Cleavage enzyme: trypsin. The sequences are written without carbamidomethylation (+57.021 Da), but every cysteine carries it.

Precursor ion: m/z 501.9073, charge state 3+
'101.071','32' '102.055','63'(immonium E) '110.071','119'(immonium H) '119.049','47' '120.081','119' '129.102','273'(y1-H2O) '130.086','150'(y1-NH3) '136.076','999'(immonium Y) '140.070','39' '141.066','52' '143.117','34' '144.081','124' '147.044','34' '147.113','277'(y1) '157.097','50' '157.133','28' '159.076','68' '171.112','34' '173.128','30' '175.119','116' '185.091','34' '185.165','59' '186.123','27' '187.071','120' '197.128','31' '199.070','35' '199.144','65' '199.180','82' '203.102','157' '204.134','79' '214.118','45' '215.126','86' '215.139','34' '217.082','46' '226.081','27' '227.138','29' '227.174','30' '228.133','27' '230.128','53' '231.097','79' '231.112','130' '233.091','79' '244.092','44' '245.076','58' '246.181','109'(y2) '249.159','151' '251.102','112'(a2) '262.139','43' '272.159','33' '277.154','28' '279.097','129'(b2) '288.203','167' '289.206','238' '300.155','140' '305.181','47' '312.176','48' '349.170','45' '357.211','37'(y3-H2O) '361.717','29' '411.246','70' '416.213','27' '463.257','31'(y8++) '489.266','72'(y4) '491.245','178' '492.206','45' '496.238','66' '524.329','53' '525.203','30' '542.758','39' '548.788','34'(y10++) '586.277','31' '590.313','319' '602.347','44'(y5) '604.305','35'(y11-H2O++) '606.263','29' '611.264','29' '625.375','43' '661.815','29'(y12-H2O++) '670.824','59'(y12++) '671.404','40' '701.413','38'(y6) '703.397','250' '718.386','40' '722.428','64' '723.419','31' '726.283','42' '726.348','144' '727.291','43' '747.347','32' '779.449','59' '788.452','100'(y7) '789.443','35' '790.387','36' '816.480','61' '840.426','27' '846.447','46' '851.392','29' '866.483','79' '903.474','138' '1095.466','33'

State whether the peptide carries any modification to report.
No.

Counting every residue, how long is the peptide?
13 residues long.

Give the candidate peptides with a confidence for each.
{"YDENGHSVINEVK": 0.99}

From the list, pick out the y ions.
y1, y2, y4, y5, y6, y7, y8, y10 and y12.

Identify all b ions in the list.
b2.

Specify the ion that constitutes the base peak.
mz=136.076; ion=immonium Y; description=the immonium ion of tyrosine

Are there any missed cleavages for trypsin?
No.